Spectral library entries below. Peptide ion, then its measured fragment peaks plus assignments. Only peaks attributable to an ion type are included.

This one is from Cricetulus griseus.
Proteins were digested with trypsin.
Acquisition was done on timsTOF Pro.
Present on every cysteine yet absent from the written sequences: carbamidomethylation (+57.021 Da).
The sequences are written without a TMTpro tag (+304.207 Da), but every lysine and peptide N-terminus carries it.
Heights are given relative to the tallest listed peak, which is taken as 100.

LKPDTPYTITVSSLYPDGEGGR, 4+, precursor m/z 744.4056
136.076   100 "imm(Y)"
175.122   11 "y1"
425.802   8 "b2^2+"
475.220   9 "y5"
531.846   24 "b4^2+"
573.360   11 "b5-18^2+"
687.301   72 "y7"
810.490   6 "b9-18^2+"
822.602   7 "a2"
850.367   54 "y8"
963.440   17 "y9"
1137.503   14 "y11"
1163.724   96 "b5"
1236.592   8 "y12"
1423.858   33 "b7"
1506.892   48 "b8-18"
1720.995   10 "b10-18"
1721.998   16 "b10-17"
1739.002   30 "b10"
Estimated confidence: very strong, 99%